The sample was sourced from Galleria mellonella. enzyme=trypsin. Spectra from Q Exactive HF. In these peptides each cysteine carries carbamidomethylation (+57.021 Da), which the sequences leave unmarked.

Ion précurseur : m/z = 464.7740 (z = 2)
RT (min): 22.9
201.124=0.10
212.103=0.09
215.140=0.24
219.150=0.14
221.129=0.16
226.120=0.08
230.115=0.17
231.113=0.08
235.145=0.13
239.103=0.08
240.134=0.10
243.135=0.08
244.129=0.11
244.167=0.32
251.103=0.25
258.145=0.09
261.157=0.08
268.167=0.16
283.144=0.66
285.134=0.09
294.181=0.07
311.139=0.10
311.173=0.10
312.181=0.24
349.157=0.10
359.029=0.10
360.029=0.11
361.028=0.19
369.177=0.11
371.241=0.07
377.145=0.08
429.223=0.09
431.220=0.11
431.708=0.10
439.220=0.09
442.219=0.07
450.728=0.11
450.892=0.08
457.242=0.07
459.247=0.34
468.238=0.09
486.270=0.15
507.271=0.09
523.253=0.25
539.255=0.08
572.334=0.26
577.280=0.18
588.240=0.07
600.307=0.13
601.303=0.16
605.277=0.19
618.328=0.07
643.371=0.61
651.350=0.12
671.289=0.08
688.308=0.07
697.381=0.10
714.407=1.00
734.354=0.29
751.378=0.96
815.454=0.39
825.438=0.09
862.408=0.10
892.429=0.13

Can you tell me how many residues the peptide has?
It contains 8 residues.

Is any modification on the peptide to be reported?
No reportable modification.

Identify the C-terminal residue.
Arginine, R.

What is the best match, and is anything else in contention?
LTAAIFHR
Confidence in the match: very strong, 99%
Competing matches: none

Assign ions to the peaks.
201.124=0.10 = none
212.103=0.09 = none
215.140=0.24 = b2+
219.150=0.14 = none
221.129=0.16 = none
226.120=0.08 = int TAA-H2O
230.115=0.17 = none
231.113=0.08 = none
235.145=0.13 = none
239.103=0.08 = none
240.134=0.10 = none
243.135=0.08 = none
244.129=0.11 = int TAA
244.167=0.32 = none
251.103=0.25 = none
258.145=0.09 = none
261.157=0.08 = none
268.167=0.16 = b3-H2O+
283.144=0.66 = none
285.134=0.09 = none
294.181=0.07 = none
311.139=0.10 = none
311.173=0.10 = none
312.181=0.24 = y2+
349.157=0.10 = none
359.029=0.10 = none
360.029=0.11 = none
361.028=0.19 = none
369.177=0.11 = none
371.241=0.07 = none
377.145=0.08 = none
429.223=0.09 = none
431.220=0.11 = none
431.708=0.10 = none
439.220=0.09 = none
442.219=0.07 = y3-NH3+
450.728=0.11 = none
450.892=0.08 = none
457.242=0.07 = none
459.247=0.34 = y3+
468.238=0.09 = none
486.270=0.15 = none
507.271=0.09 = none
523.253=0.25 = none
539.255=0.08 = none
572.334=0.26 = y4+
577.280=0.18 = none
588.240=0.07 = none
600.307=0.13 = none
601.303=0.16 = none
605.277=0.19 = none
618.328=0.07 = none
643.371=0.61 = y5+
651.350=0.12 = none
671.289=0.08 = none
688.308=0.07 = none
697.381=0.10 = y6-NH3+
714.407=1.00 = y6+
734.354=0.29 = none
751.378=0.96 = none
815.454=0.39 = y7+
825.438=0.09 = none
862.408=0.10 = none
892.429=0.13 = none

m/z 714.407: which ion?
At m/z 714.407: y6+, corresponding to the last 6 residues (AAIFHR), charge 1+.

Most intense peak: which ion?
The annotation at m/z 714.407 is y6+, which stands for the last 6 residues (AAIFHR), charge 1+.

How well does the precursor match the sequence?
The computed m/z is 464.7718; the error is therefore +4.7 ppm.